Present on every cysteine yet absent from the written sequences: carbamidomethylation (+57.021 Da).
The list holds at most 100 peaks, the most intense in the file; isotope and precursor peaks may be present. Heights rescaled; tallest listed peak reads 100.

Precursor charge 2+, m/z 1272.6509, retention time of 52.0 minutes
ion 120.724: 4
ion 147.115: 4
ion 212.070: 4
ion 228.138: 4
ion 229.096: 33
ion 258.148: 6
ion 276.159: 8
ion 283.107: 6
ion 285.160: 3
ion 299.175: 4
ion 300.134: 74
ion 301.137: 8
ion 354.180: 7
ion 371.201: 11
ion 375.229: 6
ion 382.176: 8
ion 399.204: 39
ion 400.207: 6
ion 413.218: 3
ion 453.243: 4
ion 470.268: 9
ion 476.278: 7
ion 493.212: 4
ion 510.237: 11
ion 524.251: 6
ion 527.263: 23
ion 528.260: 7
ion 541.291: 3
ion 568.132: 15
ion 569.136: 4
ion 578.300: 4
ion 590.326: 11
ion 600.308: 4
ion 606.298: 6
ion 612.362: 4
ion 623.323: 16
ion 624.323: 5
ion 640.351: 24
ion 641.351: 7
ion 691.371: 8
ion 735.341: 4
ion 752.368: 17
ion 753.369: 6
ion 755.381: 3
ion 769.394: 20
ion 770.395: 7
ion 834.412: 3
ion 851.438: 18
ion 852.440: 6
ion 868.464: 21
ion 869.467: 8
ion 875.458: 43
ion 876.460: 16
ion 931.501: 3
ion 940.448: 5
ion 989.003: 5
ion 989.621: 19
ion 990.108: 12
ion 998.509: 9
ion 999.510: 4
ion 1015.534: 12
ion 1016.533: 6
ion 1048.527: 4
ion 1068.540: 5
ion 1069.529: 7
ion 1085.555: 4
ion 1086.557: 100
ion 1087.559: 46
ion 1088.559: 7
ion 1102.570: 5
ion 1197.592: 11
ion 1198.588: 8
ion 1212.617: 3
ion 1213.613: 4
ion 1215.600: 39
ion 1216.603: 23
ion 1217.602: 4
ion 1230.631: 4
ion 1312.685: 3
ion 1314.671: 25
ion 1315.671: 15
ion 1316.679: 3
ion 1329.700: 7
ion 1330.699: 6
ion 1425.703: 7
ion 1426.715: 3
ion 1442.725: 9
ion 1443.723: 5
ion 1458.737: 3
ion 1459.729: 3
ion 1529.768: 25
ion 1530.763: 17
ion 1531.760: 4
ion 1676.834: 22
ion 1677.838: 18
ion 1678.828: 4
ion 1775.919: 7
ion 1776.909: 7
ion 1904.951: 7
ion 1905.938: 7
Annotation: [(1086.557, "y(10)"), (300.134, "b(3)"), (1087.559, "y(10) 13C"), (875.458, "y(8)"), (399.204, "b(4)"), (1215.600, "y(11)"), (229.096, "b(2)"), (1529.768, "y(14)"), (1314.671, "y(12)"), (640.351, "b(6)"), (1216.603, "y(11) 13C"), (527.263, "b(5)"), (1676.834, "y(15)"), (868.464, "b(8)"), (769.394, "b(7)"), (1677.838, "y(15) 13C"), (851.438, "b(8)-NH3"), (752.368, "b(7)-NH3"), (1530.763, "y(14) 13C"), (623.323, "b(6)-NH3"), (876.460, "y(8) 13C"), (1315.671, "y(12) 13C"), (1015.534, "b(9)"), (1197.592, "y(11)-H2O"), (371.201, "internal QIE"), (590.326, "y(5)"), (510.237, "b(5)-NH3"), (998.509, "b(9)-NH3"), (1442.725, "y(13)"), (470.268, "internal VQIE"), (691.371, "y(6)"), (276.159, "y(2)"), (382.176, "b(4)-NH3"), (869.467, "b(8) 13C"), (1198.588, "y(11)-H2O 13C"), (301.137, "b(3) 13C"), (1776.909, "y(16) 13C"), (1088.559, "y(10) 13C2"), (476.278, "y(4)"), (1775.919, "y(16)"), (1329.700, "b(12)"), (641.351, "b(6) 13C"), (1069.529, "y(10)-NH3"), (770.395, "b(7) 13C"), (1904.951, "y(17)"), (1425.703, "y(13)-NH3"), (375.229, "y(3)"), (1016.533, "b(9) 13C"), (258.148, "y(2)-H2O"), (1330.699, "b(12) 13C"), (400.207, "b(4) 13C"), (852.440, "b(8)-NH3 13C"), (283.107, "b(3)-NH3"), (753.369, "b(7)-NH3 13C"), (1068.540, "y(10)-H2O"), (1443.723, "y(13) 13C"), (624.323, "b(6)-NH3 13C"), (1102.570, "b(10)"), (1531.760, "y(14) 13C2"), (999.510, "b(9)-NH3 13C"), (1230.631, "b(11)"), (228.138, "internal VQ"), (299.175, "internal AVQ"), (147.115, "y(1)"), (1678.828, "y(15) 13C2"), (212.070, "b(2)-NH3"), (600.308, "internal PSTNTV"), (1213.613, "b(11)-H2O 13C"), (1217.602, "y(11) 13C2"), (413.218, "internal NAVQ"), (1458.737, "b(13)"), (1212.617, "b(11)-H2O"), (1316.679, "y(12) 13C2"), (1426.715, "y(13)-NH3 13C"), (285.160, "internal NAV"), (1459.729, "b(13) 13C")]
Call: NNAVQIEVFSQVEPNPSTNTVEK
ID confidence: secure
Close rivals: none
Modified residues: none
Formula: C109H174N30O40
Theoretical neutral mass: 2543.2504 Da
Cleavages seen: 19 of 22
Protein: Aldehyde-alcohol dehydrogenase (adhE, A0AAW9JXB7)
Position in protein: 515-537

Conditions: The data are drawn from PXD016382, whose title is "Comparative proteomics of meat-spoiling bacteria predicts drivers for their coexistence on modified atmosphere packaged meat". Experimental condition: material: bacterial cells; medium: meat simulation medium; time: exponential growth phase. Digestion protease: trypsin. Data were collected with HCD fragmentation on Q Exactive HF-X.